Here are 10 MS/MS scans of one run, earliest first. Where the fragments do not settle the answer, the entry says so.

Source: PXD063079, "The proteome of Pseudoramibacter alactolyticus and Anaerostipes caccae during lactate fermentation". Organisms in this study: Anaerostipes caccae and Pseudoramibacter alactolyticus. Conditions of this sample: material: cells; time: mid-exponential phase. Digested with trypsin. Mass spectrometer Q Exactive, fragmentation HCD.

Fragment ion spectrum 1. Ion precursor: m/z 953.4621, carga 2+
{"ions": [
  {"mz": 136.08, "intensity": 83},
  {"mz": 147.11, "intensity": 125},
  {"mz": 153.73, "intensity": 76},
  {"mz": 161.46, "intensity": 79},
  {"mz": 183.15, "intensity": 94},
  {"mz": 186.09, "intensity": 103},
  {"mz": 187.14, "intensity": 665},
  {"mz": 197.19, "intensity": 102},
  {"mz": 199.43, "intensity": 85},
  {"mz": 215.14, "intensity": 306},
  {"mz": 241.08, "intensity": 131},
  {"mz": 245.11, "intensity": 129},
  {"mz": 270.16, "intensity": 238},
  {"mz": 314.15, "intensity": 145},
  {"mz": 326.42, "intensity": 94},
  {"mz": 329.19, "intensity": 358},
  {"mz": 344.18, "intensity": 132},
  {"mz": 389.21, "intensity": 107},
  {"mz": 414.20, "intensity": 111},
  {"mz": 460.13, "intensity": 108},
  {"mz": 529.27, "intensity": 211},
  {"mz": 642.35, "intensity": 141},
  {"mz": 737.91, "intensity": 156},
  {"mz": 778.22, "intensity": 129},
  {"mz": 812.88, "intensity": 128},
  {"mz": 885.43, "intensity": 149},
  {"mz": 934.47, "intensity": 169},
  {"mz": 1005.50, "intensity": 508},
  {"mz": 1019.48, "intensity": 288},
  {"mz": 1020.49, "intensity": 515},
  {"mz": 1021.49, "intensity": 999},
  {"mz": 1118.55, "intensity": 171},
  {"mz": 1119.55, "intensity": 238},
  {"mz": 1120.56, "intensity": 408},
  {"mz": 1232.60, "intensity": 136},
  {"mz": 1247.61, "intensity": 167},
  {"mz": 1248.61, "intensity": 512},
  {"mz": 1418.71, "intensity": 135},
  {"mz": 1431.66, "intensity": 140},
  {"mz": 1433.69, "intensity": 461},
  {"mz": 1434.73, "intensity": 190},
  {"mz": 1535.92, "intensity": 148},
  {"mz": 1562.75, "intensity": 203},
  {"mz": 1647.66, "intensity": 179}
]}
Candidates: unassigned

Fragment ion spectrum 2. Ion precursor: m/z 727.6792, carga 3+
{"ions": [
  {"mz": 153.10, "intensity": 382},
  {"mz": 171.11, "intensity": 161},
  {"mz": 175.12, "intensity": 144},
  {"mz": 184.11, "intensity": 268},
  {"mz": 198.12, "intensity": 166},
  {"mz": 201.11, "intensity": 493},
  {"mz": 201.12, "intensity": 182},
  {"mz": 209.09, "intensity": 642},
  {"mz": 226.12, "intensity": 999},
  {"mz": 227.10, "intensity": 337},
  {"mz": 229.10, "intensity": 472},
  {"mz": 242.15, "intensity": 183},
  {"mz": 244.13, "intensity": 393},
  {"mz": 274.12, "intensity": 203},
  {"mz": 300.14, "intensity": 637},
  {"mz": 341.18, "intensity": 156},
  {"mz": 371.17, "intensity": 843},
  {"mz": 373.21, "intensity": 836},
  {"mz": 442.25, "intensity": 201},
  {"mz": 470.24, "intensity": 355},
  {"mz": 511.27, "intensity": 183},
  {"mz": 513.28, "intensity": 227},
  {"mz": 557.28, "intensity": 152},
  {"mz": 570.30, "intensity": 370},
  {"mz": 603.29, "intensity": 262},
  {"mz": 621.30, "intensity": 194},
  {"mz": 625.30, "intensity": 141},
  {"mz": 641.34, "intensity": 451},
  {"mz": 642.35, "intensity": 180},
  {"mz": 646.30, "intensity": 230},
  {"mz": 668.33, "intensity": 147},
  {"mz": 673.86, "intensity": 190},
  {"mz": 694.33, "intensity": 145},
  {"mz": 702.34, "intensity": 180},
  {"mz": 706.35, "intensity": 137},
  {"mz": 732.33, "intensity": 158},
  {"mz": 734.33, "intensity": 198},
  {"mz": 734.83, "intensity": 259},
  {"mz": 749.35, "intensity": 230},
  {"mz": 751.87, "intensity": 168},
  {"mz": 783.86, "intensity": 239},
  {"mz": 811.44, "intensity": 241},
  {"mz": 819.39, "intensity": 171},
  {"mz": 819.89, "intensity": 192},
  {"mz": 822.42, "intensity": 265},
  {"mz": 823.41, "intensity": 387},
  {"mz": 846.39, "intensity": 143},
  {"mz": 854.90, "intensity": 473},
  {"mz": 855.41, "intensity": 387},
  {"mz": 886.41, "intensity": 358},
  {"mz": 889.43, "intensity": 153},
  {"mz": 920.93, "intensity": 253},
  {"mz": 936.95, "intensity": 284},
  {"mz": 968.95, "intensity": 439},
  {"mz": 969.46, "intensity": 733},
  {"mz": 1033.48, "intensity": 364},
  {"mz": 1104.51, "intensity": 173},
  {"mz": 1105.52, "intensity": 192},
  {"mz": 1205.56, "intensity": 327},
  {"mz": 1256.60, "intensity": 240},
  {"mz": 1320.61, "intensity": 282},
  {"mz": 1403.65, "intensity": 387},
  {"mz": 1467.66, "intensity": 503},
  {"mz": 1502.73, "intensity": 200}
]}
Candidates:
#1 DKPMAAVFDTAFHQTM(+15.99)PEK at M+1 [99%]
Matched peaks: 226.12 = b2-H2O | 227.10 = b2-NH3 | 242.15 = internal-AAV | 244.13 = b2 | 274.12 = internal-MAA | 300.14 = internal-PMA | 341.18 = b3 | 371.17 = internal-PMAA | 373.21 = y3 | 470.24 = internal-PMAAV | 603.29 = y10^2+ | 621.30 = y5 | 646.30 = y17^3+ | 732.33 = y6-NH3 | 734.33 = y12^2+ | 734.83 = y12^2+ isotope | 749.35 = y6 | 751.87 = y13-CH4SO^2+ | 783.86 = y13^2+ | 819.39 = y14^2+ | 819.89 = y14^2+ isotope | 822.42 = y7-CH4SO | 846.39 = y15-NH3^2+ | 854.90 = y15^2+ | 886.41 = y7 | 936.95 = y17-CH4SO^2+ | 968.95 = y17^2+ | 1033.48 = y8 | 1104.51 = y9 | 1205.56 = y10 | 1256.60 = y11-CH4SO | 1320.61 = y11 | 1467.66 = y12 | 1502.73 = y13-CH4SO

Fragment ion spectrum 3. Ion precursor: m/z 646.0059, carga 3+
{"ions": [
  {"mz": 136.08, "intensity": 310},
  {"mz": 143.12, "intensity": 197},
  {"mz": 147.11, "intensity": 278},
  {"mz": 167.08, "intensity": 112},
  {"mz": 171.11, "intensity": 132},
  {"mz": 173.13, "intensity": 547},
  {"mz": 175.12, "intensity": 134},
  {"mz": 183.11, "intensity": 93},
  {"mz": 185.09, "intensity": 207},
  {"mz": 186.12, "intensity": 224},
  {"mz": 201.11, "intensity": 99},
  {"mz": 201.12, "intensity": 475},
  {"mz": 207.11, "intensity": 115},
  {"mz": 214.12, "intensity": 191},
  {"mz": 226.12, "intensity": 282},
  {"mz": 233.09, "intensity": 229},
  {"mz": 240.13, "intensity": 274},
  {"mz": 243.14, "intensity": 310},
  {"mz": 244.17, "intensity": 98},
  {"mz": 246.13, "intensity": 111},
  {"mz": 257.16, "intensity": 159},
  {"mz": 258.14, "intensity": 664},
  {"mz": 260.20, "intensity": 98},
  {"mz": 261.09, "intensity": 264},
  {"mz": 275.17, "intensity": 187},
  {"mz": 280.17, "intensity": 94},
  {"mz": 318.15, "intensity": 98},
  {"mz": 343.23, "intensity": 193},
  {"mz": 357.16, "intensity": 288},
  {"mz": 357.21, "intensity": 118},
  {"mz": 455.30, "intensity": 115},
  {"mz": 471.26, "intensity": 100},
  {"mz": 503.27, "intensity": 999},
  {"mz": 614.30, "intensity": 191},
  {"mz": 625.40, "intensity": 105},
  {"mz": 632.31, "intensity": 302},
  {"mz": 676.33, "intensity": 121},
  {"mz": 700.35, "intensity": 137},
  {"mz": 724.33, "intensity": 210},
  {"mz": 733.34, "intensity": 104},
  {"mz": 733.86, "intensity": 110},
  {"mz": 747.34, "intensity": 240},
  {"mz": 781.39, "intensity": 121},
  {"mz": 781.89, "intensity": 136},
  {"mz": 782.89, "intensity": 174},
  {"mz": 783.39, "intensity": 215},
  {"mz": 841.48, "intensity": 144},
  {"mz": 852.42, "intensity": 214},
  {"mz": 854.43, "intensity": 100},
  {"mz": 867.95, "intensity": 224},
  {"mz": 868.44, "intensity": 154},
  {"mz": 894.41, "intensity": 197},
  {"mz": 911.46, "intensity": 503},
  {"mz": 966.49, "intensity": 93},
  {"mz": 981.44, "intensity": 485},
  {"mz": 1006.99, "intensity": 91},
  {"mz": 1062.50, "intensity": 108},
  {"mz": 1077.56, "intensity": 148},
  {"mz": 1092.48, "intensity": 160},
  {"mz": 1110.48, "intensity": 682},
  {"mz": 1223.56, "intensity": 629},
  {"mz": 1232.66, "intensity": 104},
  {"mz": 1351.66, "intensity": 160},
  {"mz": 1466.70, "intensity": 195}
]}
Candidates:
#1 ISGIVNKIESFDEPMQK at M+1 [99%]
Matched peaks: 143.12 = internal-GI-CO | 147.11 = y1 | 171.11 = internal-GI | 173.13 = a2 | 183.11 = b2-H2O | 186.12 = internal-VN-CO | 201.12 = b2 | 214.12 = internal-VN | 240.13 = b3-H2O | 243.14 = internal-NK | 257.16 = y2-H2O | 258.14 = b3 | 275.17 = y2 | 357.16 = internal-PMQ | 357.21 = internal-SGIV | 455.30 = internal-IVNK | 503.27 = y4 | 614.30 = y5-H2O | 632.31 = y5 | 676.33 = y11^2+ | 733.34 = y12^2+ | 747.34 = y6 | 782.89 = y13^2+ | 783.39 = y13^2+ isotope | 867.95 = y15^2+ | 894.41 = y7 | 911.46 = y16^2+ | 981.44 = y8 | 1092.48 = y9-H2O | 1110.48 = y9 | 1223.56 = y10 | 1351.66 = y11

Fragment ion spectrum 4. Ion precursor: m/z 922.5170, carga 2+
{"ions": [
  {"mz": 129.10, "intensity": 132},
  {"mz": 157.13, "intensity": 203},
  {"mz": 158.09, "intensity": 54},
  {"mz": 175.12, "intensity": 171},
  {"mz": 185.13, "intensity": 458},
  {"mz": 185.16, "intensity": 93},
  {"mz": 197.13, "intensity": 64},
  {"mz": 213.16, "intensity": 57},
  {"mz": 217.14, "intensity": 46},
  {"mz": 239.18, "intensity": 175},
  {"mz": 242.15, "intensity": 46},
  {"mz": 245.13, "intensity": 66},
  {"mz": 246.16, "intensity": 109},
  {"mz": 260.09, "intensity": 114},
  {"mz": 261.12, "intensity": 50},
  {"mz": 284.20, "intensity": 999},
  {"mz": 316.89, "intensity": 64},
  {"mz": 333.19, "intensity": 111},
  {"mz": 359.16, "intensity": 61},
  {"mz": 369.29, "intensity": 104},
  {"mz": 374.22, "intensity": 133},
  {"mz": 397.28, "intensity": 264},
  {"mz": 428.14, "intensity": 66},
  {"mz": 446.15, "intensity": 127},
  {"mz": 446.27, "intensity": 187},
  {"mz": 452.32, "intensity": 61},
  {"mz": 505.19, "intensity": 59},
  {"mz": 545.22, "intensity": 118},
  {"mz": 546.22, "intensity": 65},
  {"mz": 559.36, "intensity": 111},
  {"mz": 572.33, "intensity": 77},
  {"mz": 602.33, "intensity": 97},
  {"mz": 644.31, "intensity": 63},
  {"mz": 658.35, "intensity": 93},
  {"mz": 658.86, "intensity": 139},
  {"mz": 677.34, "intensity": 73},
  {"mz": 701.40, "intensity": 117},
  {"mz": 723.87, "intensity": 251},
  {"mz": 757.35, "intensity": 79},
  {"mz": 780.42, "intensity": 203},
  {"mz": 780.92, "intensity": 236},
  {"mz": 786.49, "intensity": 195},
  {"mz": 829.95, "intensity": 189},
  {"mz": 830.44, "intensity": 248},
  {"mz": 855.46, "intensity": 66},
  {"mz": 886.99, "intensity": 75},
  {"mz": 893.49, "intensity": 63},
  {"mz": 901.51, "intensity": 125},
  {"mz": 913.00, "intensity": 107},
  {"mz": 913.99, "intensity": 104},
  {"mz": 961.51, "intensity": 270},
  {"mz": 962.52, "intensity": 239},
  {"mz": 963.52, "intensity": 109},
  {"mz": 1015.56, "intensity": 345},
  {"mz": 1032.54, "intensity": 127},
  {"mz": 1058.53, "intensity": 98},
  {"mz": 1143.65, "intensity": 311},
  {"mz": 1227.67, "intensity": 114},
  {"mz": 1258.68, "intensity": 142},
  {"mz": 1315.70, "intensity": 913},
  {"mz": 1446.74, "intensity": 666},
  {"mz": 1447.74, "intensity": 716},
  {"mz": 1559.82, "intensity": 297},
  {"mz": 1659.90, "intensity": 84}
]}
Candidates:
#1 ALVIMGDKNDNLILSAR at M+1 [99%]
Matched peaks: 157.13 = a2 | 158.09 = y1-NH3 | 175.12 = y1 | 185.13 = b2 | 185.16 = internal-LV-CO | 213.16 = internal-LV | 217.14 = internal-IM-CO | 245.13 = internal-IM | 246.16 = y2 | 284.20 = b3 | 333.19 = y3 | 369.29 = a4 | 397.28 = b4 | 446.27 = y4 | 559.36 = y5 | 572.33 = y10^2+ | 658.35 = y12^2+ | 658.86 = y12^2+ isotope | 723.87 = y13^2+ | 780.42 = y14^2+ | 780.92 = y14^2+ isotope | 786.49 = y7 | 829.95 = y15^2+ | 830.44 = y15^2+ isotope | 901.51 = y8 | 913.00 = p-H2O^2+ | 1015.56 = y9 | 1143.65 = y10 | 1258.68 = y11 | 1315.70 = y12 | 1446.74 = y13 | 1447.74 = y13 isotope | 1559.82 = y14

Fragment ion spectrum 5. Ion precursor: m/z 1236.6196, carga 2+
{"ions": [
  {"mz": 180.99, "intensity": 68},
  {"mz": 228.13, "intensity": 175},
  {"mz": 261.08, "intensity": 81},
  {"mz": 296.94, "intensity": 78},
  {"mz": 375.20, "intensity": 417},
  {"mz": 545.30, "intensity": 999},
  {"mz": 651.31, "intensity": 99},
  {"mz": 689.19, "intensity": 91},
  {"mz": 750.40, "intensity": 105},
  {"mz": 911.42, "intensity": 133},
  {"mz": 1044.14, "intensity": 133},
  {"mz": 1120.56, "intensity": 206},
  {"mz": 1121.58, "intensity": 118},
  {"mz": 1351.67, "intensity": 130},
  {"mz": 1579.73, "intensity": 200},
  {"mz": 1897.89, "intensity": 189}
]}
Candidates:
#1 LNFIFEKDTQDGGYNALPTEAK at M+1 [60%]
Matched peaks: 228.13 = b2 | 375.20 = b3 | 545.30 = y5 | 1120.56 = y11 | 1351.67 = b11 | 1579.73 = y15

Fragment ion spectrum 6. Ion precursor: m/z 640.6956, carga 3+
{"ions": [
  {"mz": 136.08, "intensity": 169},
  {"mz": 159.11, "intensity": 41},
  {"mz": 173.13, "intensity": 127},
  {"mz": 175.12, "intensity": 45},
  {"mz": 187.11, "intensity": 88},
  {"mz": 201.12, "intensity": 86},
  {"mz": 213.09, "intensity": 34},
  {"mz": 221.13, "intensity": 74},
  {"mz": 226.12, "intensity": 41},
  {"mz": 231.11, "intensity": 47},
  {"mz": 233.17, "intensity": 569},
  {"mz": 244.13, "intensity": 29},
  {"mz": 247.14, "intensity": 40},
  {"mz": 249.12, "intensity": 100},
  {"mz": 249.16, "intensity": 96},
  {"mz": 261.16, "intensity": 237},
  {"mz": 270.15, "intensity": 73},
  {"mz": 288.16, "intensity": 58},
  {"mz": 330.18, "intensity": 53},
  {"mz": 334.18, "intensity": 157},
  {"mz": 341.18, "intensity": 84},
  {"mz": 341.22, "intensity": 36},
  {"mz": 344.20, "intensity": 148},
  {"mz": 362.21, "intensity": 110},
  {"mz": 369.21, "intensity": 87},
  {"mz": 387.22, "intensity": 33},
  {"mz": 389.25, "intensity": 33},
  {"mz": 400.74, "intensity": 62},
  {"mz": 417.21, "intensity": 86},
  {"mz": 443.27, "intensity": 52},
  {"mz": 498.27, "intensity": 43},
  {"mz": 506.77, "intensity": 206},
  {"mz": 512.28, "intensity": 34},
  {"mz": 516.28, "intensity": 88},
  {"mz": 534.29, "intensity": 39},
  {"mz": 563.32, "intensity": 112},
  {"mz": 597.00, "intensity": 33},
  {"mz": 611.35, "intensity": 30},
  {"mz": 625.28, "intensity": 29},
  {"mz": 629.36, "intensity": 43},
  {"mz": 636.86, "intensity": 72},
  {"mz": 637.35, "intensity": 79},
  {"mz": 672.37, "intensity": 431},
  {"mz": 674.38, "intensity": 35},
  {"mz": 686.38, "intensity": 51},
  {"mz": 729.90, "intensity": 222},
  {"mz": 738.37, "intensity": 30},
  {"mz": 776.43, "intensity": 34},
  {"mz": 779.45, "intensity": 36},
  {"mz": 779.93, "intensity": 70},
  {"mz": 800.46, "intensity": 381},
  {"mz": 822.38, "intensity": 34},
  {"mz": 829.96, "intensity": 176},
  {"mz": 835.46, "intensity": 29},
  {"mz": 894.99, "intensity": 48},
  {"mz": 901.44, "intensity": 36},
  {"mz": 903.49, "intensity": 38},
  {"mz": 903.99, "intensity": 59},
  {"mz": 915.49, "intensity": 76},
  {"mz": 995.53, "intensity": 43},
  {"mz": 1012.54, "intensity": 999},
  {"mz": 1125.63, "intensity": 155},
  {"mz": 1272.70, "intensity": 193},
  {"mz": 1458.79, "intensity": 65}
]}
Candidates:
#1 IFTVSVFLPDKPGELTR at M+1 [99%]
Matched peaks: 159.11 = internal-VS-CO | 173.13 = internal-TV-CO | 175.12 = y1 | 187.11 = internal-VS | 201.12 = internal-TV | 213.09 = internal-PD | 221.13 = internal-FT-CO | 231.11 = internal-FT-H2O | 233.17 = a2 | 244.13 = internal-DK | 247.14 = internal-VF | 249.12 = internal-FT | 261.16 = b2 | 270.15 = internal-TVS-H2O | 288.16 = internal-TVS | 334.18 = internal-SVF | 341.18 = internal-PDK | 344.20 = b3-H2O | 362.21 = b3 | 387.22 = internal-TVSV | 389.25 = y3 | 400.74 = y7^2+ | 443.27 = b4-H2O | 506.77 = y9^2+ | 563.32 = y10^2+ | 629.36 = b6-H2O | 636.86 = y11^2+ | 637.35 = y11^2+ isotope | 672.37 = y6 | 686.38 = y12^2+ | 729.90 = y13^2+ | 776.43 = b7-H2O | 800.46 = y7 | 829.96 = y15^2+ | 894.99 = y16-NH3^2+ | 903.49 = y16^2+ | 903.99 = y16^2+ isotope | 915.49 = y8 | 995.53 = y9-NH3 | 1012.54 = y9 | 1125.63 = y10 | 1272.70 = y11 | 1458.79 = y13

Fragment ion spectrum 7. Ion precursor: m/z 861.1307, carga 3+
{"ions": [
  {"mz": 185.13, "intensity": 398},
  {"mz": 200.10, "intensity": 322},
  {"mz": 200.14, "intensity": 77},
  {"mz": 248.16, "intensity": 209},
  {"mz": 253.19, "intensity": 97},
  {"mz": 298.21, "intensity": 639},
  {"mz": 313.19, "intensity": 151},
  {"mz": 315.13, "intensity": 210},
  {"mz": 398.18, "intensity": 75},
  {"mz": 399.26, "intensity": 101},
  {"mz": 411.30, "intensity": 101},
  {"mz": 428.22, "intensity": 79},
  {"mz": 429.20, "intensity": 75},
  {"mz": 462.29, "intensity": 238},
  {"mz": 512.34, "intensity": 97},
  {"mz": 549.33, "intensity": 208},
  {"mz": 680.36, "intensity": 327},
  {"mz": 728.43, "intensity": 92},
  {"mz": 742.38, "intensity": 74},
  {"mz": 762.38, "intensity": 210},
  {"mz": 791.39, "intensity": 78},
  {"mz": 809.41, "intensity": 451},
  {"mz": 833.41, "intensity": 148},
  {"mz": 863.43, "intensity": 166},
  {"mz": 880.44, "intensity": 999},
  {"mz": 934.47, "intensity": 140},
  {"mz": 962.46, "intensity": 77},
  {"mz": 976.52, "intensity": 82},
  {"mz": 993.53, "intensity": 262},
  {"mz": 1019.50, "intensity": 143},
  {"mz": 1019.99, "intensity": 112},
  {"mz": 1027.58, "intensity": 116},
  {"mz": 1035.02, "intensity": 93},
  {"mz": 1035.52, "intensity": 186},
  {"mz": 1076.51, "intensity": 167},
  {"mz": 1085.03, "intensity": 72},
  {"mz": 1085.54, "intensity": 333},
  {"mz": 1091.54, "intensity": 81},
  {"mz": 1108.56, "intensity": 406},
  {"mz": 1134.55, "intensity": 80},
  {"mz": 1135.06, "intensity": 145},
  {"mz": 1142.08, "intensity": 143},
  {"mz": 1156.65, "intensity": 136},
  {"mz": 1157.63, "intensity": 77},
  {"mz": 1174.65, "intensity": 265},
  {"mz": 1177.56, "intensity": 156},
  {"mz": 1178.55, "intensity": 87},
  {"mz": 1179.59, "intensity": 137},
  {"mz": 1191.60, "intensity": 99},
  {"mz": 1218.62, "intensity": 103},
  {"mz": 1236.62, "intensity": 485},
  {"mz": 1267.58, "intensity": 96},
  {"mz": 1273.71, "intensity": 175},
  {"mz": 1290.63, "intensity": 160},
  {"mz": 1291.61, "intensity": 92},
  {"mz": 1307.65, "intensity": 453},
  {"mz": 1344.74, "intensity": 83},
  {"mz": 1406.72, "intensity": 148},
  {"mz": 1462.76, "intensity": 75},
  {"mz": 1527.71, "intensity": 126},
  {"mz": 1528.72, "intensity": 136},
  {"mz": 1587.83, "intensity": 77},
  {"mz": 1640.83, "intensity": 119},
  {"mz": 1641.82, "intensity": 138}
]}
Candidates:
#1 ALILTGAGDKSFVAGADIAEMSTLTK at M+1 [99%]
Matched peaks: 185.13 = b2 | 200.10 = internal-AGA | 248.16 = y2 | 298.21 = b3 | 315.13 = internal-AGAD | 411.30 = b4 | 462.29 = y4 | 512.34 = b5 | 549.33 = y5 | 680.36 = y6 | 791.39 = y7-H2O | 809.41 = y7 | 863.43 = y8-NH3 | 880.44 = y8 | 962.46 = y19-NH3^2+ | 976.52 = y9-NH3 | 993.53 = y9 | 1027.58 = b11 | 1035.02 = y21^2+ | 1035.52 = y21^2+ isotope | 1085.54 = y22^2+ | 1091.54 = y10-NH3 | 1108.56 = y10 | 1142.08 = y23^2+ | 1156.65 = b12-H2O | 1157.63 = b12-NH3 | 1174.65 = b12 | 1179.59 = y11 | 1218.62 = y12-H2O | 1236.62 = y12 | 1273.71 = b13 | 1290.63 = y13-NH3 | 1307.65 = y13 | 1344.74 = b14 | 1406.72 = y14 | 1587.83 = b17 | 1640.83 = y16

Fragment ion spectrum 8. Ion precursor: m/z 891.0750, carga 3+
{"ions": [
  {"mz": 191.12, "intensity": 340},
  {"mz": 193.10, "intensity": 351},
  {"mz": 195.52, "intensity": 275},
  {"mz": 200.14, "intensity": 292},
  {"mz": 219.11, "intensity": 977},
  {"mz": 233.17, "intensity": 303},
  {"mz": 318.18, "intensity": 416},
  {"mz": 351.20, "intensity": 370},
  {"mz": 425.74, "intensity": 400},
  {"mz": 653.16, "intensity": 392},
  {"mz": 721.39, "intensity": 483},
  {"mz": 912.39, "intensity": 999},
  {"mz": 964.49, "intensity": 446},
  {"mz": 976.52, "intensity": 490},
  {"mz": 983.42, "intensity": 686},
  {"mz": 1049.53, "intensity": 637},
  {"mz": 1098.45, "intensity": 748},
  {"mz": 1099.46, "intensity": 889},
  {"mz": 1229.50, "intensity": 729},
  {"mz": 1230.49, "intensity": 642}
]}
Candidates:
#1 FAVIGTNFITDNFMDAGSQC(+57.02)EGFK at M+2 [85%]
Matched peaks: 191.12 = a2 | 219.11 = b2 | 318.18 = b3 | 351.20 = y3 | 912.39 = y8 | 983.42 = y9 | 1098.45 = y10 | 1099.46 = y10 isotope | 1229.50 = y11

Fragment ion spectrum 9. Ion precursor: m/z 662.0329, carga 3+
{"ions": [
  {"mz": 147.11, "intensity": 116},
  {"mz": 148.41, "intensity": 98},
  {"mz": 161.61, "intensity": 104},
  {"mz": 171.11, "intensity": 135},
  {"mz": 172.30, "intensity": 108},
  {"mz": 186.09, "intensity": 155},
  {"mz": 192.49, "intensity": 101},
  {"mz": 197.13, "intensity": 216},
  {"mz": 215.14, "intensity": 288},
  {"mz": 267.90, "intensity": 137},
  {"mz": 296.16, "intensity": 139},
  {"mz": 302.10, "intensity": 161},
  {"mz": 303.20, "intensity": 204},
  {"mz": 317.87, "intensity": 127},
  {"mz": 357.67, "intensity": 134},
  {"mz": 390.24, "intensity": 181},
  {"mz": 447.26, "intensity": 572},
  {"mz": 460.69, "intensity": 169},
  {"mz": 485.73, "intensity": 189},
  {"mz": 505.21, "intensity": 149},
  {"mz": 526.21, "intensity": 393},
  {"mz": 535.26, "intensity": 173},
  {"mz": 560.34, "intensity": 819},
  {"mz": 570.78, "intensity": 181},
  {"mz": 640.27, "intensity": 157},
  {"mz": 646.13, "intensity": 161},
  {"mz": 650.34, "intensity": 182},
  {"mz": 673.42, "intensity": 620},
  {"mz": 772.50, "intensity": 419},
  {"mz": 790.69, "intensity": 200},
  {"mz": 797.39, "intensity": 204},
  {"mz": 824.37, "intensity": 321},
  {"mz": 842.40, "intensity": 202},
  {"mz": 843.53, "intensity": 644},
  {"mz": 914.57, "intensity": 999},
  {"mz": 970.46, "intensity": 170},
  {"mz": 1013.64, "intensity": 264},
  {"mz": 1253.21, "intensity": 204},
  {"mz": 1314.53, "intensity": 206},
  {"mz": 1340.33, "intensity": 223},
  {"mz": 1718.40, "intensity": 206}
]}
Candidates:
#1 ELADDLGQQVAAVLLGSGVK at M+1 [99%]
Matched peaks: 147.11 = y1 | 171.11 = internal-LG | 186.09 = internal-GQ | 215.14 = a2 | 296.16 = b3-H2O | 302.10 = internal-ADD | 303.20 = y3 | 390.24 = y4 | 447.26 = y5 | 526.21 = b5-H2O | 560.34 = y6 | 673.42 = y7 | 772.50 = y8 | 824.37 = b8-H2O | 842.40 = b8 | 843.53 = y9 | 914.57 = y10 | 970.46 = b9 | 1013.64 = y11

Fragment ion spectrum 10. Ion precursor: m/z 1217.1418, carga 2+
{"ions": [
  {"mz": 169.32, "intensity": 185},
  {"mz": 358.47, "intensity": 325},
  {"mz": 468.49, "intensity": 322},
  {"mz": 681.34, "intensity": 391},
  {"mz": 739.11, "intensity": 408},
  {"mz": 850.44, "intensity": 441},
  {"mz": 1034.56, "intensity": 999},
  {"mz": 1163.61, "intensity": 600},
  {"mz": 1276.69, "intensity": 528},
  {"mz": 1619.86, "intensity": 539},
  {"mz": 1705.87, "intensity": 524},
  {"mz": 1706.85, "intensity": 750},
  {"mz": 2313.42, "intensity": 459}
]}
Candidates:
#1 LSIGIENSNDLLEALDTAFAAVR at M+1 [60%]
Matched peaks: 850.44 = y8 | 1034.56 = y10 | 1163.61 = y11 | 1276.69 = y12 | 1705.87 = y16